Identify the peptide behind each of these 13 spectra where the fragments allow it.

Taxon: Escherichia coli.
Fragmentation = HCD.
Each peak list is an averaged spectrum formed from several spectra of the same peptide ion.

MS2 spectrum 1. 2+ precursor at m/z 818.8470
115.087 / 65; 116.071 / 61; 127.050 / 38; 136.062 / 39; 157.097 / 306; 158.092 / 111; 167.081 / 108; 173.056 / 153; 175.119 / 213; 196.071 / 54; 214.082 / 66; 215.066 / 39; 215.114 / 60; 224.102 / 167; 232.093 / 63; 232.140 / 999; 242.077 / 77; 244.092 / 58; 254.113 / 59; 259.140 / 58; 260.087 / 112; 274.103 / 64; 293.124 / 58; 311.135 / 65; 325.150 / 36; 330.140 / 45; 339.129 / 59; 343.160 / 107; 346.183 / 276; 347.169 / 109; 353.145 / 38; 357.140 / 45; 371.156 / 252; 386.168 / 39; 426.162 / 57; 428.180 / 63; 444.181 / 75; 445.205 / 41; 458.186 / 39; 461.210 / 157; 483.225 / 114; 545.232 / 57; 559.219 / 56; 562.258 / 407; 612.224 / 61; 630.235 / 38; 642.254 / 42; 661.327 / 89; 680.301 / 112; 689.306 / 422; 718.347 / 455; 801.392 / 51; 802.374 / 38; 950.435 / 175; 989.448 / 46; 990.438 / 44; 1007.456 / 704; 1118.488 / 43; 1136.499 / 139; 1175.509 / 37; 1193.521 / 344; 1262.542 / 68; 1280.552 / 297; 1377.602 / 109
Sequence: N(+0.98)GSPSGEGMTGVTNN(+0.98)GR (near certain)
Stretches of unproven order: N1-G2, M9-T10
Matched peaks:
175.119,y1 +R
232.140,y2 +G
347.169,y3 +N(+0.98)
461.210,y4 +N
562.258,y5 +T
661.327,y6 +V
718.347,y7 +G
950.435,y9 +MT
1007.456,y10 +G
1136.499,y11 +E
1193.521,y12 +G
1280.552,y13 +S
1377.602,y14 +P
689.306,y14 2+
173.056,b2 +N(+0.98)G
260.087,b3 +S
357.140,b4 +P
630.235,b7 +SGE
158.092,y1-NH3
215.114,y2-NH3
330.140,y3-NH3
545.232,y5-NH3
801.392,y8-H2O
802.374,y8-NH3
989.448,y10-H2O
990.438,y10-NH3
1118.488,y11-H2O
1175.509,y12-H2O
1262.542,y13-H2O
680.301,y14-H2O 2+
242.077,b3-H2O
339.129,b4-H2O
426.162,b5-H2O
612.224,b7-H2O
232.093,a3
157.097,internal-GV
244.092,internal-GEG
274.103,internal-SGE
371.156,internal-PSGE
428.180,internal-PSGEG
559.219,internal-PSGEGM

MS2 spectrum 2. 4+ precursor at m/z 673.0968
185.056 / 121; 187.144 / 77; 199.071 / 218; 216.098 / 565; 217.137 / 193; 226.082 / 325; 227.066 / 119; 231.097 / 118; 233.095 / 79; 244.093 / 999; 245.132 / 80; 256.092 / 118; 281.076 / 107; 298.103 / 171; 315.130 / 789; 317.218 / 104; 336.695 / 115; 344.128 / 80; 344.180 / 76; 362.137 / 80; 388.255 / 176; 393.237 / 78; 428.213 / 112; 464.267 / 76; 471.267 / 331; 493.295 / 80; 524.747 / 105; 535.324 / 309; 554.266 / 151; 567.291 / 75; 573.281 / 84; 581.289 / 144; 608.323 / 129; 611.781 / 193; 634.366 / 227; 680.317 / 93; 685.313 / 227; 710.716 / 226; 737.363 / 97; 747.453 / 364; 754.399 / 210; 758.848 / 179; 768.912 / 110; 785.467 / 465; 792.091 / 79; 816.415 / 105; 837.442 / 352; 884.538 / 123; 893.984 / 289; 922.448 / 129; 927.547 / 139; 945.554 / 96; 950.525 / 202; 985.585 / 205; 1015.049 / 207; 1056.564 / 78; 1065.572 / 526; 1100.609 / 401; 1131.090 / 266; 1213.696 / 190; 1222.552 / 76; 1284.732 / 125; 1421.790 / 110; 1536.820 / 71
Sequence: N(+0.98)EALMTEILHDHAIDTVIHFAGLK (near certain)
Stretches of unproven order: N1-A3, G22-K24
Matched peaks:
317.218,y3 +GLK
388.255,y4 +A
535.324,y5 +F
336.695,y6 2+ +H
785.467,y7 +I
393.237,y7 2+
884.538,y8 +V
985.585,y9 +T
493.295,y9 2+
1100.609,y10 +D
1213.696,y11 +I
1284.732,y12 +A
1421.790,y13 +H
1536.820,y14 +D
768.912,y14 2+
837.442,y15 2+ +H
893.984,y16 2+ +L
950.525,y17 2+ +I
1015.049,y18 2+ +E
1065.572,y19 2+ +T
710.716,y19 3+
1131.090,y20 2+ +M
754.399,y20 3+
792.091,y21 3+ +L
1056.564,y19-H2O 2+
227.066,b2-H2O
298.103,b3-H2O
217.137,internal-LM-CO
231.097,internal-TE
233.095,internal-MT
245.132,internal-LM
344.128,internal-MTE-H2O
344.180,internal-TEI
362.137,internal-MTE

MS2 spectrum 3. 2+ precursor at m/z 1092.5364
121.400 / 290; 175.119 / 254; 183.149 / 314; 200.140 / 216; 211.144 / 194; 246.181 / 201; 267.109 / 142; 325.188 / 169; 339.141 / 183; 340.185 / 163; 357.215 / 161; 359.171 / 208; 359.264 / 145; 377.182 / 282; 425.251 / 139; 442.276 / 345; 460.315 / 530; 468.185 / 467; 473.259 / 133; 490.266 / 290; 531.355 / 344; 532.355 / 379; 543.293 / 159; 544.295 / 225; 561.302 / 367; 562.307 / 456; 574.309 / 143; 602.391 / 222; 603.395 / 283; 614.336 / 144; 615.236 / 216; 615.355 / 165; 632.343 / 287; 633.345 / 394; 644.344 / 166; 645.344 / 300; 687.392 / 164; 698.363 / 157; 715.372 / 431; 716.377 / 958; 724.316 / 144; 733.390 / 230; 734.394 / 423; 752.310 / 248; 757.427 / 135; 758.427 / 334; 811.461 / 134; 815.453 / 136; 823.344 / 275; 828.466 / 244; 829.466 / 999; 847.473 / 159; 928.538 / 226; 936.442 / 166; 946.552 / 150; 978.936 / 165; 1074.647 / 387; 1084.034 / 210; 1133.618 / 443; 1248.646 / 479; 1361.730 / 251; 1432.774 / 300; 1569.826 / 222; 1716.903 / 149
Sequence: NSHEFHAIN(+0.98)GMIYNLPGLR (near certain)
Stretches of unproven order: N1-H3, G10-L15, P16-L18
Matched peaks:
175.119,y1 +R
442.276,y4 +PGL
1133.618,y10
1248.646,y11 +N(+0.98)
1361.730,y12 +I
1432.774,y13 +A
1569.826,y14 +H
1716.903,y15 +F
339.141,b3 +NSH
468.185,b4 +E
752.310,b6 +FH
823.344,b7 +A
936.442,b8 +I
425.251,y4-NH3
815.453,y7-NH3
928.538,y8-NH3
724.316,a6
1084.034,precursor-NH3 2+
325.188,internal-NLP

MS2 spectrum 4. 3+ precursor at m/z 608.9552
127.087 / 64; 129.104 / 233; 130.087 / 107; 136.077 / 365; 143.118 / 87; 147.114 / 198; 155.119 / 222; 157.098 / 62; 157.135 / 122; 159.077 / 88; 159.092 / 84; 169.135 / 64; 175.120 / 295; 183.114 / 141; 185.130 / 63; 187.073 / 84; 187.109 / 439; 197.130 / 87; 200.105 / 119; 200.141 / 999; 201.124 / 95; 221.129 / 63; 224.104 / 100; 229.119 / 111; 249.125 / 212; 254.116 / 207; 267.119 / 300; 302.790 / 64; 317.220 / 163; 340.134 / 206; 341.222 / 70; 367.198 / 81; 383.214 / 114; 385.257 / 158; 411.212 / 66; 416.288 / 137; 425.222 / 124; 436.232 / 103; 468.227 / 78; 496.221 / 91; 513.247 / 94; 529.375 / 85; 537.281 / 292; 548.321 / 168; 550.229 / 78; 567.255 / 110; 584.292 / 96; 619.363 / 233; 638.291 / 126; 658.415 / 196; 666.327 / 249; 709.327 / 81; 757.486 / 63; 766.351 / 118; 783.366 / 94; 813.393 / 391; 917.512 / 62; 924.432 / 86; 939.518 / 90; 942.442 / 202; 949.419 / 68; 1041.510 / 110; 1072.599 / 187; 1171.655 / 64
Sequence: N(+0.98)GNNLAAQVEFETFNR (likely) or NGNN(+0.98)LAAQVEFETFNR (long shot)
These differ only in where the modification sits.
Matched peaks, taking the likeliest candidate:
175.120,y1 +R
436.232,y3 +FN
537.281,y4 +T
666.327,y5 +E
813.393,y6 +F
942.442,y7 +E
1041.510,y8 +V
924.432,y7-H2O
496.221,b5-H2O
567.255,b6-H2O
638.291,b7-H2O
766.351,b8-H2O

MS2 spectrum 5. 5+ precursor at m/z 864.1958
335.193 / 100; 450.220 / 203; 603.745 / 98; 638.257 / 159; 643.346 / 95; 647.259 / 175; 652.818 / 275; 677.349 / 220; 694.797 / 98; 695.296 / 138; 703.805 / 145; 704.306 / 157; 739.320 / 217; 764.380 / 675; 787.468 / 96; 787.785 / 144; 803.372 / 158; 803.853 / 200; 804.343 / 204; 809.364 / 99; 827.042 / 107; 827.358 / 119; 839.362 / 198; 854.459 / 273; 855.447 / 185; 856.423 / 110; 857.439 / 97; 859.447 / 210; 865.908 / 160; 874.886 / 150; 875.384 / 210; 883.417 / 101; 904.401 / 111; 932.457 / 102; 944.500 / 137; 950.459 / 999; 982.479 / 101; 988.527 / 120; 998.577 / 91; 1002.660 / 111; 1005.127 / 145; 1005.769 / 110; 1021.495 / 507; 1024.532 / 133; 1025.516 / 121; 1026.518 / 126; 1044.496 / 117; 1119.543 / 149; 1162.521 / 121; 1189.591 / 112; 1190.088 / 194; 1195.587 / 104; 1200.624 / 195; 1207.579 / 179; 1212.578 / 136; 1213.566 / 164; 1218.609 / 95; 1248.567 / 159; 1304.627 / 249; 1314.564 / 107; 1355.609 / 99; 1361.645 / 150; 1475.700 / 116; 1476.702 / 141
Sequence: NKHM(+15.99)NADTDYSIAEAAFNKGETAMTIN(+0.98)GPWAWSNIDTSK (very likely) or NKHM(+15.99)NADTDYSIAEAAFN(+0.98)KGETAMTINGPWAWSNIDTSK (long shot)
These differ only in where the modification sits.
Stretches of unproven order: N1-D7, T8-Y10, F17-E21, T22-A23, M24-I26, N34-I35, T37-K39
Matched peaks, taking the likeliest candidate:
335.193,y3 +TSK
450.220,y4 +D
677.349,y6 +NI
764.380,y7 +S
950.459,y8 +W
1021.495,y9 +A
1207.579,y10 +W
1304.627,y11 +P
652.818,y11 2+
1361.645,y12 +G
1476.702,y13 +N(+0.98)
827.358,b7
603.745,b10 2+ +TDY
647.259,b11 2+ +S
703.805,b12 2+ +I
739.320,b13 2+ +A
803.853,b14 2+ +E
839.362,b15 2+ +A
874.886,b16 2+ +A
1162.521,b21 2+
1248.567,b23 2+ +TA
1005.127,b28 3+
932.457,y8-H2O
695.296,b6-NH3
638.257,b11-H2O 2+
694.797,b12-H2O 2+
1355.609,b25-H2O 2+
704.306,b12 2+ iso1
804.343,b14 2+ iso1
875.384,b16 2+ iso1

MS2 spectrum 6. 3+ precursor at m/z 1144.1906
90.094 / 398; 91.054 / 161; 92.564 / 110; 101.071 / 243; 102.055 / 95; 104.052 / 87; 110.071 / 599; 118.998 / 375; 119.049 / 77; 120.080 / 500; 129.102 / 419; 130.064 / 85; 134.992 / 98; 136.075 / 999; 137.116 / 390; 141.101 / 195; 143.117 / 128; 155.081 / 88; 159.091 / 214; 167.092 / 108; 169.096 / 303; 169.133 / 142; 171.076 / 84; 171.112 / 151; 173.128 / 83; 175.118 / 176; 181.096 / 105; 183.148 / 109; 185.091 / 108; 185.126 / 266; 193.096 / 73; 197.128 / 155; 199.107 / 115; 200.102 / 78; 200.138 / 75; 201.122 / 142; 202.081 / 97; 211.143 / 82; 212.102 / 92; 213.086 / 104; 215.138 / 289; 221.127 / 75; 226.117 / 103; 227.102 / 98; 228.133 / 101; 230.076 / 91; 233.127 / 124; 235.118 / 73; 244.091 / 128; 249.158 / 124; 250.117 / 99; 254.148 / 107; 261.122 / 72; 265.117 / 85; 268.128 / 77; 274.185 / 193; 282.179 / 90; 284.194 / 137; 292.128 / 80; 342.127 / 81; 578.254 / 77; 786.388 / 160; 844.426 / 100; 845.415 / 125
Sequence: PDEVHVDPYLCTYYYEINN(+0.98)QKPPFN(+0.98)DVR (long shot) or PDEVHVDPYLCTYYYEIN(+0.98)NQKPPFN(+0.98)DVR (long shot) or PDEVHVDPYLCTYYYEIN(+0.98)N(+0.98)QKPPFNDVR (long shot)
These differ only in where the modification sits.
Matched peaks, taking the likeliest candidate:
175.118,y1 +R
274.185,y2 +V
845.415,y7
213.086,b2 +PD
342.127,b3 +E
578.254,b5 +VH
185.091,a2
101.071,immonium Q
102.055,immonium E
110.071,immonium H
120.080,immonium F
136.075,immonium Y

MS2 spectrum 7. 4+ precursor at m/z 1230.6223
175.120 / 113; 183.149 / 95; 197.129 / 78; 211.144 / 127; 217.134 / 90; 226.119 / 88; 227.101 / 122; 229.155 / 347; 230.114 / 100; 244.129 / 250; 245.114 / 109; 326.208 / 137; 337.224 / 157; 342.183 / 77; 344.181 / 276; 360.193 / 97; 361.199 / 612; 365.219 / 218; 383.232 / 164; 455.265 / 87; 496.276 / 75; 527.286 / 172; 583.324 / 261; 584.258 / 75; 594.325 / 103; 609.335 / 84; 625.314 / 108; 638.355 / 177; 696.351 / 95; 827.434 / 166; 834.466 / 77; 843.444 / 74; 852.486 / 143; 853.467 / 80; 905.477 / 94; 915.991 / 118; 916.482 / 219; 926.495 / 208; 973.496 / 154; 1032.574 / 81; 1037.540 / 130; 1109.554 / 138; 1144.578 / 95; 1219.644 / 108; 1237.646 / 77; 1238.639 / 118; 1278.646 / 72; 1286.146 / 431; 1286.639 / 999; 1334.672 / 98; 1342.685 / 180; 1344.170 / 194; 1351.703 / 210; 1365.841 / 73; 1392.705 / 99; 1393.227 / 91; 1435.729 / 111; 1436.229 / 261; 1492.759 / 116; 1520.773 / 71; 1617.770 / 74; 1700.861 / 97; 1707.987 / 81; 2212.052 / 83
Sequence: MTITPATHAISIN(+0.98)PATGEQLSVLPWAGVDDIEN(+0.98)ALQLAAAGFRDWR (very likely)
Stretches of unproven order: M1-A6, T7-I10, S11-I12, N13-A15, T16-Q19, V22-L23, P24-A26, G27-D30, I31-D44
Matched peaks:
175.120,y1 +R
361.199,y2 +W
916.482,y16 2+
1109.554,y20 2+
1286.639,y23 2+ +PWA
1392.705,y25 2+ +VL
1436.229,y26 2+ +S
1492.759,y27 2+ +L
1435.729,y40 3+
1037.540,b10
1237.646,b12 +SI
1520.773,b15 +N(+0.98)PA
1351.703,b26 2+
1700.861,y15-H2O
1219.644,b12-H2O
1334.672,b13-H2O
1342.685,b26-H2O 2+
183.149,internal-LP-CO
211.144,internal-LP
230.114,internal-ATG
383.232,internal-ITPA
1393.227,y25 2+ iso1

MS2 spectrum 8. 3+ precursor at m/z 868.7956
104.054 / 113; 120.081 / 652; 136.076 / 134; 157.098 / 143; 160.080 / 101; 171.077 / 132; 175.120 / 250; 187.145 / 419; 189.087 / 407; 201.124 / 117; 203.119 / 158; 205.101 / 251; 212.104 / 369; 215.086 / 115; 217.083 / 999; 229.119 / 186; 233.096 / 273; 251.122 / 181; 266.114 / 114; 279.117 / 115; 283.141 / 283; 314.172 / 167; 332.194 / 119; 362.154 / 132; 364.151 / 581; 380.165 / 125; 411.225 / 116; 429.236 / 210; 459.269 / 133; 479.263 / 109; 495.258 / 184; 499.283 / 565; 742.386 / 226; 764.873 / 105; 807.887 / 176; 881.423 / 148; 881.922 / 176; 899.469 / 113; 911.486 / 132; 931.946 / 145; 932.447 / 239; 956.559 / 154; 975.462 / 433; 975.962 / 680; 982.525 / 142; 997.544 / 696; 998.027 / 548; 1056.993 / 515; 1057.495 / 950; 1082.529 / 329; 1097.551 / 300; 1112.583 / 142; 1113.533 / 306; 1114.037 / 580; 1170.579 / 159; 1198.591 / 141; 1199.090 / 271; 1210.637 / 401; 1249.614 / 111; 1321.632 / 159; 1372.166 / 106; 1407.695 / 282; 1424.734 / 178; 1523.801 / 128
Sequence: N(+0.98)PAITLPVYEGQGAHVWHLFVVR (toss-up) or NPAITLPVYEGQ(+0.98)GAHVWHLFVVR (long shot)
These differ only in where the modification sits.
Matched peaks, taking the likeliest candidate:
175.120,y1 +R
956.559,y7
899.469,y15 2+
997.544,y17 2+ +PV
266.114,b3-H2O
1082.529,b10-NH3
120.081,immonium F
136.076,immonium Y

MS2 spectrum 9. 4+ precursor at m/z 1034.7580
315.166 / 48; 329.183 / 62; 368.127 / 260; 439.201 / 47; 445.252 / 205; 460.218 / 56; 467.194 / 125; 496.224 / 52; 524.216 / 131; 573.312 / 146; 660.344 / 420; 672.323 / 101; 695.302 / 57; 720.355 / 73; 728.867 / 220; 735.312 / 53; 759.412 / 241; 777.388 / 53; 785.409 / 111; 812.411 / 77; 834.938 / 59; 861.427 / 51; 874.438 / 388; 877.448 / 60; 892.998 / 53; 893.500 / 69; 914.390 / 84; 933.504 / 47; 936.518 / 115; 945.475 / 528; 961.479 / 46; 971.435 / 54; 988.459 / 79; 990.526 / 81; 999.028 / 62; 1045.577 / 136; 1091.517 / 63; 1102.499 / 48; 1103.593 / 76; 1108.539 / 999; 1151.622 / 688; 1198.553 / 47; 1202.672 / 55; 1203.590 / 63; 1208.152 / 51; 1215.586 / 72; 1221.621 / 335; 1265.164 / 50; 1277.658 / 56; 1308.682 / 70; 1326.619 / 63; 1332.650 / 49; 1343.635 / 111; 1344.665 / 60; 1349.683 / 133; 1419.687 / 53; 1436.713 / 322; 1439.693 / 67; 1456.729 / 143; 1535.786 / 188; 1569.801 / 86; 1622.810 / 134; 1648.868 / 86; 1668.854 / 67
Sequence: NM(+15.99)PESPEIFEQAMSNLPDAFSPQLLFLDADRNTLIR (very likely)
Stretches of unproven order: N1-I8, F9-M13, P17-D18, A19-F20, P22-L25, F26-R36
Matched peaks:
445.252,y11 3+
892.998,y15 2+
936.518,y16 2+ +S
1045.577,y18 2+ +AF
1151.622,y20 2+ +PD
1208.152,y21 2+ +L
1265.164,y22 2+ +N
1308.682,y23 2+ +S
914.390,b8
893.500,y15 2+ iso1

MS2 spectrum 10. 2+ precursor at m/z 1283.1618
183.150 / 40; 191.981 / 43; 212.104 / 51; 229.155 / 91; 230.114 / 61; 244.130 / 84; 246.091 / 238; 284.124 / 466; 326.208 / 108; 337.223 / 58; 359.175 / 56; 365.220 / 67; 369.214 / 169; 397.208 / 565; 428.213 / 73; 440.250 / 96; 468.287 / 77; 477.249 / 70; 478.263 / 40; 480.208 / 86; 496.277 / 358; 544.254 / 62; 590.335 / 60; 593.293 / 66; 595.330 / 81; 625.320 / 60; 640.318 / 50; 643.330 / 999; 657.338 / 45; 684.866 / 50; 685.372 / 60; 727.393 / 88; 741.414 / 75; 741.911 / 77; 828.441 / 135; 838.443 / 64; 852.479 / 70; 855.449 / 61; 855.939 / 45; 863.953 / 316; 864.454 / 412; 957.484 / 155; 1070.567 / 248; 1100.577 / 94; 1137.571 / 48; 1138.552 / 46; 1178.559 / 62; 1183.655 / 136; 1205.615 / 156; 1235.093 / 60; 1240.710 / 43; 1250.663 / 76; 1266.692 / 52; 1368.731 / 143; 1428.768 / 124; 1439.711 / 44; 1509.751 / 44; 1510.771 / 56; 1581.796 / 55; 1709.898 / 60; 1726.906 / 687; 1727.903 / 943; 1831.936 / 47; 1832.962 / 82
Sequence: N(+0.98)PLGVPSRM(+15.99)N(+0.98)IGQILETHLGMAAK (likely) or NPLGVPSR(+0.98)M(+15.99)N(+0.98)IGQILETHLGMAAK (long shot)
These differ only in where the modification sits.
Matched peaks, taking the likeliest candidate:
477.249,y5
590.335,y6 +L
727.393,y7 +H
828.441,y8 +T
957.484,y9 +E
1070.567,y10 +L
1183.655,y11 +I
1368.731,y13 +GQ
684.866,y13 2+
741.414,y14 2+ +I
685.372,y13 2+ iso1
741.911,y14 2+ iso1

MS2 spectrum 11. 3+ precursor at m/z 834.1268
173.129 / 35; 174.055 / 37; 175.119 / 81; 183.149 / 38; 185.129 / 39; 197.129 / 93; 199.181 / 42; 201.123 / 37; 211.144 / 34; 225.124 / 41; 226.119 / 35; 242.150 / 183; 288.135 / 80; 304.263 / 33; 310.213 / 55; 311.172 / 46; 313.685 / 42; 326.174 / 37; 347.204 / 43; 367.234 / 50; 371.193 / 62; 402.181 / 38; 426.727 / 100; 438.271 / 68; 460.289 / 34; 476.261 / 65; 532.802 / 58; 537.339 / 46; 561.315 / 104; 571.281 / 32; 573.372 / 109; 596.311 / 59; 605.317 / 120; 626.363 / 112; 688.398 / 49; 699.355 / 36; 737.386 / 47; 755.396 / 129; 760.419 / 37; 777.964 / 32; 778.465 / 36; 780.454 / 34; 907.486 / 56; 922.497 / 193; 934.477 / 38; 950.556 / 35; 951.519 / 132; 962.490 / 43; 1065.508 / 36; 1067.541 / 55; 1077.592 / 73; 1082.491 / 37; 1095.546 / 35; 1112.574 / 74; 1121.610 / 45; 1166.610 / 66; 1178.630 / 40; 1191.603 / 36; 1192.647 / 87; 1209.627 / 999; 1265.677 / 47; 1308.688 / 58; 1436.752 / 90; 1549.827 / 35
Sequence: N(+0.98)VKPDILIGVSGQTGLFTEEIIR (very likely)
Stretches of unproven order: N1-G9, V10-Q13, G15-L16, T18-I22
Matched peaks:
175.119,y1 +R
760.419,y6
907.486,y7 +F
1077.592,y9 +GL
1178.630,y10 +T
1549.827,y14
326.174,b3-NH3

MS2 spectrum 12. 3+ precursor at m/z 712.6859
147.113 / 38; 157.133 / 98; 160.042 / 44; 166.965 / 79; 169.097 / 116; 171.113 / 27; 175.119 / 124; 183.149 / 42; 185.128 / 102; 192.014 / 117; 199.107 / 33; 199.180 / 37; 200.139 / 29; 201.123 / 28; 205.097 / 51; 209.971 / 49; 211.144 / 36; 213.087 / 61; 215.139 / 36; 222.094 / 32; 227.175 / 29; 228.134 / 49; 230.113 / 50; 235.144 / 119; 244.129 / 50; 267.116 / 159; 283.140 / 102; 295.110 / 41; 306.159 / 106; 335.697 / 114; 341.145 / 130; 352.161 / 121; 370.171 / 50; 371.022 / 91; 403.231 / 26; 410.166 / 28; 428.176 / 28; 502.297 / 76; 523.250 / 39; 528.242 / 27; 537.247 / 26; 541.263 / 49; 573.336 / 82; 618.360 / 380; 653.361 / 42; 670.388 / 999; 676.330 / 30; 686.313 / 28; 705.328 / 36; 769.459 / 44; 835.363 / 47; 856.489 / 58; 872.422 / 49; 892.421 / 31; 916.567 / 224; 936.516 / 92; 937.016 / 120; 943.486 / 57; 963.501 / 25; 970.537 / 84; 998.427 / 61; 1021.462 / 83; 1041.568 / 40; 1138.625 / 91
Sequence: MYPDQSLYPANSVPAVVER (near certain)
Stretches of unproven order: M1-Y2, P3-L7, V17-E18
Matched peaks:
175.119,y1 +R
403.231,y3 +VE
502.297,y4 +V
573.336,y5 +A
670.388,y6 +P
335.697,y6 2+
769.459,y7 +V
856.489,y8 +S
970.537,y9 +N
1041.568,y10 +A
1138.625,y11 +P
295.110,b2 +MY
835.363,b7
998.427,b8 +Y
653.361,y6-NH3
267.116,a2
283.140,internal-PAN
341.145,internal-PDQ
370.171,internal-PANS
428.176,internal-PDQS
541.263,internal-PDQSL

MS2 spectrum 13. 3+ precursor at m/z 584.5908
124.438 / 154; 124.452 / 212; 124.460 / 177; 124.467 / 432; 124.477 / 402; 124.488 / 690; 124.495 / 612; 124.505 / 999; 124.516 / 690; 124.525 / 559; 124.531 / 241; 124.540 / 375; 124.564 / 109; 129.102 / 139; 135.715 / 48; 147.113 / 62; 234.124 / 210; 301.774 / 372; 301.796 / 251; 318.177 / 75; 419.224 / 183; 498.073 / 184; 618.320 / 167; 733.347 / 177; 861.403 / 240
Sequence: NFQGNNSEGADAQTGNK (very likely)
Stretches of unproven order: N1-E8, G9-A10, A12-Q13, G15-N16
Matched peaks:
147.113,y1 +K
318.177,y3 +GN
419.224,y4 +T
618.320,y6 +AQ
733.347,y7 +D
861.403,y9 +GA
129.102,y1-H2O
234.124,a2